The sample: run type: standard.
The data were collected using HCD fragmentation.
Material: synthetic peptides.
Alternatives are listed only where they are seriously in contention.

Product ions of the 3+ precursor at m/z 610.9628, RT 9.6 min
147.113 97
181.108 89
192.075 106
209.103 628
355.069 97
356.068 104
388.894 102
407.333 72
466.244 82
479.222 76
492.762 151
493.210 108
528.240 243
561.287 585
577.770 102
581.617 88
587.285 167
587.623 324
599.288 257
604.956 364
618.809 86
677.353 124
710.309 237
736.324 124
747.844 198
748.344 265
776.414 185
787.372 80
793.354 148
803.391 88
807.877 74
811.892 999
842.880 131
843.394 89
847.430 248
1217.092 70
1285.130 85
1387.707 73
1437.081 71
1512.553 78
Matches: {"AHKEEDHHAVTTDNVK": 0.99}
PTMs: none
Measured neutral mass: 1829.867 Da
Peaks accounted for: 147.113 is y1, 181.108 is a2, 209.103 is b2, 466.244 is b4, 492.762 is y9^2, 528.240 is b9^2, 561.287 is y10^2, 577.770 is b10^2, 587.285 is y15^3, 587.623 is y15^3+i, 604.956 is precursor-H2O^3, 618.809 is y11^2, 677.353 is y6, 710.309 is b6, 736.324 is b13^2, 747.844 is y13^2, 748.344 is y13^2+i, 776.414 is y7, 793.354 is b14^2, 811.892 is y14^2, 842.880 is b15^2